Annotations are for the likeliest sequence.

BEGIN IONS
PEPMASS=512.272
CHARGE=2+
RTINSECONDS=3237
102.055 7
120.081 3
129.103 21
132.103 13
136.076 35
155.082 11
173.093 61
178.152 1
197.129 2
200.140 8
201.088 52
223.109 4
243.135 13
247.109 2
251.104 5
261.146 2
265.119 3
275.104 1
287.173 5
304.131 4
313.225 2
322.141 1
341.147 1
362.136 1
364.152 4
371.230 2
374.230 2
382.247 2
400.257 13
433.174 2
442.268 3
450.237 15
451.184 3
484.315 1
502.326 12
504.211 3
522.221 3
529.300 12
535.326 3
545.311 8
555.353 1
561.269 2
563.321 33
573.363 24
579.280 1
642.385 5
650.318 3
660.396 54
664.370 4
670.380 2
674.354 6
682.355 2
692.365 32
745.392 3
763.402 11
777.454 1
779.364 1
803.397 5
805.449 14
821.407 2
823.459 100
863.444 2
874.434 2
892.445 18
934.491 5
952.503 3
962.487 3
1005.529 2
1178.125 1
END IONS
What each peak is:
102.055  immonium E
132.103  y1
136.076  immonium Y
173.093  a2
200.140  int(AK)
201.088  b2
223.109  int(YS-CO)
243.135  y2-H2O
251.104  int(YS)
261.146  y2
287.173  int(SAK)
304.131  int(YSA-H2O)
313.225  int(AKI)
322.141  int(YSA)
364.152  b3
371.230  int(KIE)
374.230  y3
400.257  int(SAKI)
433.174  b4-H2O
442.268  int(AKIE)
450.237  int(YSAK)
451.184  b4
484.315  y4-H2O
502.326  y4
504.211  b5-H2O
522.221  b5
555.353  y5-H2O
573.363  y5
642.385  y6-H2O
650.318  b6
660.396  y6
745.392  b7-H2O
763.402  b7
805.449  y7-H2O
823.459  y7
874.434  b8-H2O
892.445  b8
934.491  y8-H2O
952.503  y8
Proposed peptides: {"AEYSAKIEL": "secure"}
Explained intensity: 75%
Bond coverage: 8 of 8
Source protein: BTB/POZ domain-containing protein 3 (BTBD3, Q9Y2F9)
Residues: 420-428
Organism: Homo sapiens
Neutral mass: 1022.529 Da
Residues the ladder does not order: none

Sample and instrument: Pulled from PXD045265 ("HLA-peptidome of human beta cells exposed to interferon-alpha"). Species: Homo sapiens. Sample details: strain: ECN90 beta-cell line; material: pancreatic beta cells; treatment: interferon-alpha; fraction: even HPLC fractions pool. The peptides under study were measured in the absence of a protease digestion step. These spectra were measured on Q Exactive HF.